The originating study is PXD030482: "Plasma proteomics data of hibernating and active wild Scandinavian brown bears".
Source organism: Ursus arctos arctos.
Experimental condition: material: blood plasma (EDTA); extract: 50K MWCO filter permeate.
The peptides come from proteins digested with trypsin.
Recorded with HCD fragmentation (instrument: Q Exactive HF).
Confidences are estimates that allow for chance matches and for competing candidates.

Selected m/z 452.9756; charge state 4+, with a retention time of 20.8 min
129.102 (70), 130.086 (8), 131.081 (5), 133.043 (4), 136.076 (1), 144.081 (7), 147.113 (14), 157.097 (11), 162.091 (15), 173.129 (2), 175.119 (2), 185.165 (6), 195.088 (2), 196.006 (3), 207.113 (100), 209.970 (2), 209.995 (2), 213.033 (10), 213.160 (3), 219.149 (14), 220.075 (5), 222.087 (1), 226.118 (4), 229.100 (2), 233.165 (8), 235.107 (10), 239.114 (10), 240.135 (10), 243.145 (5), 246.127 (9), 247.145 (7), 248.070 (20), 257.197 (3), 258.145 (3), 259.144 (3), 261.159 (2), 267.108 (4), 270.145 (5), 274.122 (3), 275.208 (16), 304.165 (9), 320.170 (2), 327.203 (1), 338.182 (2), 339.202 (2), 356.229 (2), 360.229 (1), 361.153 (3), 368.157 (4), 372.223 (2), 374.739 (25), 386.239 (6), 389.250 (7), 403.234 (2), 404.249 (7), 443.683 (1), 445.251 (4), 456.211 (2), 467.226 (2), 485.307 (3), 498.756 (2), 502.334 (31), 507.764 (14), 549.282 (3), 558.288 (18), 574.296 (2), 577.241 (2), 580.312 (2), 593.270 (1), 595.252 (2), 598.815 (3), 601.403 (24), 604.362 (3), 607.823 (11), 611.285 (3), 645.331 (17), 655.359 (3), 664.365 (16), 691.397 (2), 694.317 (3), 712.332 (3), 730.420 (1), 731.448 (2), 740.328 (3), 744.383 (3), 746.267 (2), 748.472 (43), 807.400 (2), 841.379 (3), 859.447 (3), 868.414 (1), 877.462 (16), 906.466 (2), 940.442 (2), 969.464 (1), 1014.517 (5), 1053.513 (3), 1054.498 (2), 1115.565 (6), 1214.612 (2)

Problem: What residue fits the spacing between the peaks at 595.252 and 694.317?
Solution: Difference 99.065, in line with valine (V) (residue mass 99.068).

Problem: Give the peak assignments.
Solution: y1 (147.11), y2 (275.21), y3 (404.25), y5 (604.36), y6 (691.40), y8 (877.46), y9 (1014.52), y9²⁺ (507.76), y10 (1115.57), y10²⁺ (558.29), y11²⁺ (607.82), y12²⁺ (664.37), y13²⁺ (744.38), b2 (235.11), b5 (595.25), b6 (694.32), y1-H2O (129.10), y1-NH3 (130.09), y2-H2O (257.20), y3-H2O (386.24), y4-H2O (485.31), y8-H2O (859.45), y9-H2O²⁺ (498.76), y10-H2O²⁺ (549.28), y11-H2O²⁺ (598.82), y12-H2O²⁺ (655.36), b5-H2O (577.24), a2 (207.11), internal-VTH-H2O (320.17), internal-VTH (338.18), internal-SC[Carbamidomethyl]L (361.15), internal-THE (368.16), internal-VTHE (467.23), C(cam) immonium (133.04)

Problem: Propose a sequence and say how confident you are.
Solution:
1. SFSC[Carbamidomethyl]LVTHEGSTVEKK [0.99]
Probable co-eluting peptide: GVFVLNKK (2+), giving b2 (157.10), b3 (304.17), y3 (389.25), b4 (403.23), y4 (502.33), y5 (601.40), y6 (748.47)